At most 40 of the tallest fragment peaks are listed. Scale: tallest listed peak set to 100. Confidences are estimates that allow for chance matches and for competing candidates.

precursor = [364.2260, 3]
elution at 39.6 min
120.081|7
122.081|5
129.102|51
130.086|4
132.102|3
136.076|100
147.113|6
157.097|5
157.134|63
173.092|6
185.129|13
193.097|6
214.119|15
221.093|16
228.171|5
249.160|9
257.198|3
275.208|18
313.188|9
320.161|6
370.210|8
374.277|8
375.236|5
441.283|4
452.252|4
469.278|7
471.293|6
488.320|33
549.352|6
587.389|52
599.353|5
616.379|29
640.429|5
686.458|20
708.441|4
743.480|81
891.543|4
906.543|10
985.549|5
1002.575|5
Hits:
1. ALYGVVNVKK	very high, 99%
Modified residues: none; Formula: C51H87N13O13; Calculated monoisotopic mass: 1089.6546 Da; Error: +1.4 ppm; Intensity explained: 83%; Cleavages seen: 8 of 9; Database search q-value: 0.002; Source protein: F-box only protein 21 (FBXO21, O94952); Location: 374-383; Organism: Homo sapiens; Order not shown by the fragments: A1-L2
Peak labels:
- y1-H2O, 129.10
- y1-NH3, 130.09
- immonium Y, 136.08
- y1, 147.11
- int GV, 157.10
- a2, 157.13
- b2, 185.13
- int YG-CO, 193.10
- int VN, 214.12
- int YG, 221.09
- int VK, 228.17
- y2-H2O, 257.20
- y2, 275.21
- int VVN, 313.19
- int YGV, 320.16
- int GVVN, 370.21
- y3, 374.28
- int VNVK, 441.28
- y4-NH3, 471.29
- y4, 488.32
- y5, 587.39
- y6, 686.46
- y7, 743.48
- y8, 906.54

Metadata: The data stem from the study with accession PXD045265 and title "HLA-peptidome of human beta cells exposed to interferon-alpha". Organism(s): Homo sapiens. Conditions of this sample: strain: ECN90 beta-cell line; material: pancreatic beta cells; treatment: interferon-alpha; fraction: odd HPLC fractions pool. Which protease was used? None; the peptides were measured undigested. Which instrument? Q Exactive HF.